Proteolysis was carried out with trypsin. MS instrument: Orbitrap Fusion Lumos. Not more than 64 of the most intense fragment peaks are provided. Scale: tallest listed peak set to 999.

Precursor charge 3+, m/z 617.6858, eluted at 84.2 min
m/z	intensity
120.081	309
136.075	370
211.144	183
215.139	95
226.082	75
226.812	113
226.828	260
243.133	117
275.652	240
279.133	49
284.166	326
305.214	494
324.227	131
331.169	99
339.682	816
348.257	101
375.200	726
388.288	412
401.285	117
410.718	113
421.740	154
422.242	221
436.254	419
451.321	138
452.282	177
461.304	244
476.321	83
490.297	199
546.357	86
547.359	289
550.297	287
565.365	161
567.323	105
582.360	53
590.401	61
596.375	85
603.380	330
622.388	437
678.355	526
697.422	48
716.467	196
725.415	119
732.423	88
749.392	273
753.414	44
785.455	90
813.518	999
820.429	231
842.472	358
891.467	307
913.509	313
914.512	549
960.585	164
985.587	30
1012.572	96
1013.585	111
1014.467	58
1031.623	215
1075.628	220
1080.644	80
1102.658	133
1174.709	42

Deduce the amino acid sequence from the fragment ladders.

Precursor (3+) at m/z 617.6858: neutral mass 1850.036 Da.

y ions, from the C-terminus, starting at water plus a proton (19.018):
y? 490.297: +471.279 = residues left unassigned
y? 603.380: +113.083 = L/I
y? 716.467: +113.087 = L/I
y? 813.518: +97.051 = P
y? 960.585: +147.067 = F
y? 1031.623: +71.038 = A
y? 1102.658: +71.035 = A
Intact peptide (MH+) less the final y ion: 748.38 = residues left unassigned

With a proton (1.007) as the starting point, the b ladder from the N-terminus reads:
b1 436.254: +435.247 = M with the terminal +304.21
b2 550.297: +114.043 = N
b3 678.355: +128.058 = Q
b4 749.392: +71.037 = A
b5 820.429: +71.037 = A
b6 891.467: +71.038 = A

That gives [+304.2071]-MNQAAAFPLL<471.279>; these steps do not settle the rest. Read L as L or I.

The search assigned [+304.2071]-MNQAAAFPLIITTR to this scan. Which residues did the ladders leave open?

471.279: ITTR, 471.281 by calculation
Whole peptide: calculated 1850.041 Da, measured 1850.036.

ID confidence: 99%
Fragment matches: immonium F 120.08, whole tag 305.21, internal PLI 324.23, b1 436.25, y4 490.30, b2 550.30, y5 603.38, b3 678.36, y6 716.47, b4 749.39, y7 813.52, b5 820.43, b6 891.47, y8 960.59, y9 1031.62, y10 1102.66